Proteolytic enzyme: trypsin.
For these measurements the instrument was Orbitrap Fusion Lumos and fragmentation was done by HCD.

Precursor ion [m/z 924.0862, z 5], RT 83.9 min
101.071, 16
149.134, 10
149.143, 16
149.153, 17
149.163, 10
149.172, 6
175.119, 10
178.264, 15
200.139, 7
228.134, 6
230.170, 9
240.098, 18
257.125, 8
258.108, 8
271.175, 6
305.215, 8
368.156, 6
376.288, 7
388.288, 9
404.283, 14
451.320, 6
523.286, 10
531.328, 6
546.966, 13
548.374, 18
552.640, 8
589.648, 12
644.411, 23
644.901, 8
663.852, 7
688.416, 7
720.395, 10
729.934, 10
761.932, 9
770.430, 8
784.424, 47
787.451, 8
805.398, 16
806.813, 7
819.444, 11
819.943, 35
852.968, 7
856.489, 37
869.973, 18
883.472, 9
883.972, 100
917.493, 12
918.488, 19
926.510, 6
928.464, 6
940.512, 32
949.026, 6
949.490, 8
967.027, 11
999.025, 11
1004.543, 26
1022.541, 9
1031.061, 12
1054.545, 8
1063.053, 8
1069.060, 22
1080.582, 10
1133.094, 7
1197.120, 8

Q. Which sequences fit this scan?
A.
#1 (tmtpro)-VHEEEIRELQAQLQEQQVQVEMDM(ox)SK(tmtpro)PDLTAALR [fairly confident]
#2 (tmtpro)-VHEEEIRELQAQLQEQQVQVEM(ox)DMSK(tmtpro)PDLTAALR [doubtful]
Localization is not certain.

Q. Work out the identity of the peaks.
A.
mz,ion
101.071,immonium Q
175.119,y1
200.139,internal-QV-CO
228.134,internal-QV
240.098,internal-QE-H2O
257.125,internal-QQ
258.108,internal-QE
271.175,b2^2+
305.215,whole tag
376.288,a1
404.283,b1
523.286,b10^3+
531.328,y5
546.966,b11^3+
589.648,b12^3+
644.411,y6
644.901,y9^2+
663.852,b8^2+
688.416,y10^2+
720.395,b9^2+
729.934,y11-CH4SO^2+
761.932,y11^2+
784.424,b10^2+
787.451,y12-CH4SO^2+
819.444,y12^2+
819.943,b11^2+
856.489,y8
883.972,b12^2+
917.493,y14-CH4SO^2+
928.464,b5
940.512,b13^2+
949.490,y14^2+
967.027,y15-CH4SO^2+
999.025,y15^2+
1004.543,b14^2+
1054.545,y16-NH3^2+
1063.053,y16^2+
1069.060,b15^2+
1133.094,b16^2+
1197.120,b17^2+

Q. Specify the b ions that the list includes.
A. b1, b2, b5, b8, b9, b10, b11, b12, b13, b14, b15, b16 and b17.